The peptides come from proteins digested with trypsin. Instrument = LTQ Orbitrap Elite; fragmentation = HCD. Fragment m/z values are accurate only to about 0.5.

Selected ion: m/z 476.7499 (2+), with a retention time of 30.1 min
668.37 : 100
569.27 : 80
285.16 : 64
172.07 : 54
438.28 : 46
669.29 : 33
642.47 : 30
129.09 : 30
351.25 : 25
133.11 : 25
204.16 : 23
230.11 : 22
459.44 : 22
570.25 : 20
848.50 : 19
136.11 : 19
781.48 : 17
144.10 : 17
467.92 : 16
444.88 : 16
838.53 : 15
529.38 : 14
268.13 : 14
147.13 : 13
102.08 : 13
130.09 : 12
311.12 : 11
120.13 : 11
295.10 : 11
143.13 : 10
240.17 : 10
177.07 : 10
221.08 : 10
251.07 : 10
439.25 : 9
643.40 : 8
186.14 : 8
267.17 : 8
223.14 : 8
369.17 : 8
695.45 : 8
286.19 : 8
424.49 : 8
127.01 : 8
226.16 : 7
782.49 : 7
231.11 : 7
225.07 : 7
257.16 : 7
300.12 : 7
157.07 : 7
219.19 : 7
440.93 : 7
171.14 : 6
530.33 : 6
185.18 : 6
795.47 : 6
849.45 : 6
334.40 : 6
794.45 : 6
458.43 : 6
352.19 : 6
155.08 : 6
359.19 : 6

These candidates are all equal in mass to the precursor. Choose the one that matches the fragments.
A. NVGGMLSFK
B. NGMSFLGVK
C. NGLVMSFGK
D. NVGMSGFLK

C - NGLVMSFGK.

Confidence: 99%
Identified fragments: 120.13 = Imm-F | 129.09 = y1-H2O | 144.10 = a2 | 147.13 = y1 | 155.08 = b2-NH3 | 172.07 = b2 | 186.14 = y2-H2O | 204.16 = y2 | 257.16 = a3 | 267.17 = b3-H2O | 268.13 = b3-NH3 | 285.16 = b3 | 351.25 = y3 | 352.19 = y3 isotope | 438.28 = y4 | 439.25 = y4 isotope | 467.92 = parent-H2O^2+ | 569.27 = y5 | 570.25 = y5 isotope | 668.37 = y6 | 669.29 = y6 isotope | 781.48 = y7 | 782.49 = y7 isotope | 838.53 = y8